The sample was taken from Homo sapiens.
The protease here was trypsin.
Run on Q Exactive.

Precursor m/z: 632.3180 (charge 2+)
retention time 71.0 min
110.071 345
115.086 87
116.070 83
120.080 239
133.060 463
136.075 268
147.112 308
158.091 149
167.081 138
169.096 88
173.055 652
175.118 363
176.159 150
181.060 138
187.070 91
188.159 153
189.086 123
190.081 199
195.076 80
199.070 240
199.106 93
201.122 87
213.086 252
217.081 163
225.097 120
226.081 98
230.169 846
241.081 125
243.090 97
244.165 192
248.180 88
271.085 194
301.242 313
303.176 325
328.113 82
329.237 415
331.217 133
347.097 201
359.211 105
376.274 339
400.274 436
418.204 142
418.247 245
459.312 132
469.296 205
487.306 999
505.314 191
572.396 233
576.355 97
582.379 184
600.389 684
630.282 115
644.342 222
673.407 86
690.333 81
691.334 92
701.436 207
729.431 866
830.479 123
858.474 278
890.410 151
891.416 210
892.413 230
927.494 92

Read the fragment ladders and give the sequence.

A neutral mass of 1262.621 Da follows from the precursor at m/z 632.3180 with charge 2+.

b series, reading in from the N-terminus, initial value a proton (1.007):
b1 329.237: +328.230 = V with the terminal +229.16
b2 400.274: +71.037 = A
b3 487.306: +87.032 = S
b4 600.389: +113.083 = L/I
b5 729.431: +129.042 = E
b6 858.474: +129.043 = E
Remainder from the last b ion to MH+ minus water: 387.14 = an open gap

From these steps alone: [TMT6plex]-VASLEE{387.14}. Any L could be I.

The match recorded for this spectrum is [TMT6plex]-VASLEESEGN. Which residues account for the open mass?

387.14: SEGN, 387.139 by calculation
The peptide's calculated mass is 1262.619 Da.

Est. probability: 0.99
Peaks accounted for:
mz,ion
487.306,b3
729.431,b5
230.169,tag ion
600.389,b4
173.055,y2-NH3
133.060,y1
400.274,b2
329.237,b1
301.242,a1
858.474,b6
572.396,a4
701.436,a5
469.296,b3-H2O
190.081,y2
582.379,b4-H2O
459.312,a3
830.479,a6
927.494,b7-H2O